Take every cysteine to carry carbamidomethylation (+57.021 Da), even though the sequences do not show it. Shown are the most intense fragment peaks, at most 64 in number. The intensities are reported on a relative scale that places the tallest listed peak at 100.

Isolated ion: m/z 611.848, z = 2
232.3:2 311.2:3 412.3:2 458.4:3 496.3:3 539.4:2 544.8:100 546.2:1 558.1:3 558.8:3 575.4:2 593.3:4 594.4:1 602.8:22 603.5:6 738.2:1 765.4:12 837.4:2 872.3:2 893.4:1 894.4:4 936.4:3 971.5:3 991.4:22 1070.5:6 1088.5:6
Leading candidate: K(+6.02)PPEPGMEVVK(+6.02)
Assignment confidence: confident, 99%
Theoretical neutral mass: 1221.6830 Da
Intensity explained: 84%
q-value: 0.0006
Source protein: Phosphoribosylformylglycinamidine synthase (Pfas, Q5SUR0)
Location: 441-451
Species: Mus musculus
Order taken from the database: P5-E8, V10-K11
Annotated peaks:
232.3 2 none
311.2 3 b3-H2O
412.3 2 none
458.4 3 b4
496.3 3 y9++
539.4 2 none
544.8 100 y10++
546.2 1 none
558.1 3 none
558.8 3 none
575.4 2 none
593.3 4 y5-H2O
594.4 1 none
602.8 22 prec-H2O++
603.5 6 none
738.2 1 none
765.4 12 y7
837.4 2 none
872.3 2 b8
893.4 1 none
894.4 4 y8
936.4 3 none
971.5 3 b9
991.4 22 y9
1070.5 6 none
1088.5 6 y10

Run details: The sample derives from Mus musculus. Sample details: strain: TtT/GF; material: cultured cells; silac mix: vehicle (light) and SB431542 TGFβ receptor I inhibitor (heavy); fraction: fraction 11. The protease used was trypsin. The peptides were measured on LTQ Orbitrap. Fragments were measured at unit resolution, so match them within 0.5 m/z.